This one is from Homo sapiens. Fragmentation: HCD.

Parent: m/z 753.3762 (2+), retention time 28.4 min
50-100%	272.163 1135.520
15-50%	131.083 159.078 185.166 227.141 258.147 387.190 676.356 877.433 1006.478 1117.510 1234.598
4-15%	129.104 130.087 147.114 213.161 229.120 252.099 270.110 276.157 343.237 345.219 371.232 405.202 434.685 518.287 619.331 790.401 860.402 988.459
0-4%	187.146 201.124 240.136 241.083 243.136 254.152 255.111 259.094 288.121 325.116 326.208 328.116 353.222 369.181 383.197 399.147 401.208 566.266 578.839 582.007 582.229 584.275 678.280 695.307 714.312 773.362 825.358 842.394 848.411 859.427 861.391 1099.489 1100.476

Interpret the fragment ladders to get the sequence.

For the precursor at m/z 753.3762 in charge state 2+, the neutral mass is 1504.738 Da.

Start at 19.018 (water plus a proton) and follow the y series from the C-terminus:
y1 147.114: +128.096 = K
y2 276.157: +129.043 = E
y3 405.202: +129.045 = E
y4 518.287: +113.085 = L/I
y5 619.331: +101.044 = T
y6 676.356: +57.025 = G
y7 790.401: +114.045 = N
y8 877.433: +87.032 = S
y9 1006.478: +129.045 = E
y10 1135.520: +129.042 = E
y11 1234.598: +99.078 = V
What remains between the final y ion and the whole peptide (MH+)? 271.15 = maybe D + R; order not shown

The b series goes from the N-terminus, and its starting value is a proton (1.007):
b2 159.078: +158.071 = maybe A + S, or G + T; order not shown
b3 272.163: +113.085 = L/I
b4 371.232: +99.069 = V
b ion 988.459: +617.227 = a gap that this step does not resolve

What the steps support is {158.071}LVEESNGTLEEK; they leave the rest open. Mass does not tell L from I, so L stands for either.

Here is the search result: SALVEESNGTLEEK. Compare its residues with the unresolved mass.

158.071: SA, 158.069 by calculation
Its calculated mass is 1504.726 Da, and the precursor gives 1504.738.

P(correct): 99%
Annotation:
y(1) +K 147.11
y(2) +E 276.16
y(3) +E 405.20
y(4) +L 518.29
y(5) +T 619.33
y(6) +G 676.36
y(7) +N 790.40
y(8) +S 877.43
y(9) +E 1006.48
y(10) +E 1135.52
y(11) +V 1234.60
b(2) +SA 159.08
b(3) +L 272.16
b(4) +V 371.23
b(10) 988.46
y(1)-H2O 129.10
y(1)-NH3 130.09
y(2)-H2O 258.15
y(3)-H2O 387.19
y(8)-H2O 859.43
y(8)-NH3 860.40
y(10)-H2O 1117.51
b(3)-H2O 254.15
b(4)-H2O 353.22
a(2) 131.08
a(4) 343.24
internal-LV-CO 185.17
internal-VE-CO 201.12
internal-LV 213.16
internal-VE 229.12
internal-EE-H2O 241.08
internal-LE 243.14
internal-EE 259.09
internal-GTLE 401.21